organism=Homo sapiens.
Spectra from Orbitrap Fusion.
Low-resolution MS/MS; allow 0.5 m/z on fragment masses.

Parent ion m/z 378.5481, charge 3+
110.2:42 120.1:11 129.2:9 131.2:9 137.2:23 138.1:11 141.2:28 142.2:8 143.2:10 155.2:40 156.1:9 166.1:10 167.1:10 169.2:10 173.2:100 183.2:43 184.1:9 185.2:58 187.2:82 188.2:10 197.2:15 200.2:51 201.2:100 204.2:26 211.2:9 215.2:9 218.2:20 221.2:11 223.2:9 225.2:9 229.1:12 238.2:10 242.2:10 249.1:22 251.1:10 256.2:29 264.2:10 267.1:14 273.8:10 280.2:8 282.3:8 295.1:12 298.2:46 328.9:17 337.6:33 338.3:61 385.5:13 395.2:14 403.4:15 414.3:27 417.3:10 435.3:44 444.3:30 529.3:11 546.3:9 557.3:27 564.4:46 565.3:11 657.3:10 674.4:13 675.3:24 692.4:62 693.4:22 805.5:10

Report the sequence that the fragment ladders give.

Precursor m/z 378.5481 at 3+ works out to 1132.622 Da neutral mass.

y ladder (C-terminus first), start = water + proton (19.018):
y(n) 185.2: +166.2 = a stretch that the mass alone does not identify
y(n) 298.2: +113.0 = L/I
y(n) 435.3: +137.1 = H
y(n) 564.4: +129.1 = E
y(n) 692.4: +128.0 = K/Q
y(n) 805.5: +113.1 = L/I
From the end of the y ladder to the whole peptide (MH+): 328.1 = a stretch that the mass alone does not identify

That gives <328.1>L(K/Q)EHL<166.2>; these steps do not settle the rest. Leu and Ile weigh the same, so both are written L.

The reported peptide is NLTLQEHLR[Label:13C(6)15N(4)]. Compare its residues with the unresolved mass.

The gap of 328.1 is NLT, calculated 328.175.
The gap of 166.2 is R[Label:13C(6)15N(4)], calculated 166.109.
The peptide's calculated mass is 1132.623 Da.

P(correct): 0.99
Interpreted peaks: 692.4 y5 | 185.2 y1 | 200.2 a2 | 564.4 y4 | 298.2 y2 | 435.3 y3 | 110.2 imm. H | 693.4 y5 isotope | 218.2 y3^2 | 403.4 y6^2 | 565.3 y4 isotope | 805.5 y6 | 417.3 y3-H2O | 167.1 y1-H2O | 211.2 b2-NH3 | 280.2 y2-H2O